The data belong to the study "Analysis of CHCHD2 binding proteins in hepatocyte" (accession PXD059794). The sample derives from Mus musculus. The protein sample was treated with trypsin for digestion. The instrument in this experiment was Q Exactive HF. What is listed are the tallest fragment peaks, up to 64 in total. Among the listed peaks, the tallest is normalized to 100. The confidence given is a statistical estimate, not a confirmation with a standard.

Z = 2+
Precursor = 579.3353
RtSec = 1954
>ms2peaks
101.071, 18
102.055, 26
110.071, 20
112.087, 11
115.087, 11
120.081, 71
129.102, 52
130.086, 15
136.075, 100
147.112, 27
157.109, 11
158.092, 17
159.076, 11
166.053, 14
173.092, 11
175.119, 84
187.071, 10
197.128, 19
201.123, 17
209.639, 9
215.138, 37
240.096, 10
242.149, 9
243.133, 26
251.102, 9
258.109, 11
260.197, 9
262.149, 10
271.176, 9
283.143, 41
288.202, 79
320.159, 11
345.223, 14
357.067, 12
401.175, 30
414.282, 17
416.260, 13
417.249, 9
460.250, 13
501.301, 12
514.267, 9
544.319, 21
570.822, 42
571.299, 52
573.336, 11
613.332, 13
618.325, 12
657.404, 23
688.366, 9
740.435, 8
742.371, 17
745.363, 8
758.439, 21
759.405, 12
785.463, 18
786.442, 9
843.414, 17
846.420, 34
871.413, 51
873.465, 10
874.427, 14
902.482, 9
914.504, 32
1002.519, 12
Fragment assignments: 102.055 imm E, 112.087 imm R-NH3, 157.109 y1-H2O, 158.092 y1-NH3, 175.119 y1, 271.176 y2-NH3, 288.202 y2, 514.267 b4, 570.822 parent-NH3^2, 742.371 b6
Putative peptide: REVEDLKLR [75%]; or NTTIALQAGLR [10%]
Precursor neutral mass: 1156.656 Da
Likely also present: REDLVEEIR (2+), giving 401.175 b3, 417.249 y3, 613.332 b5, 758.439 y6, 871.413 b7, 873.465 y7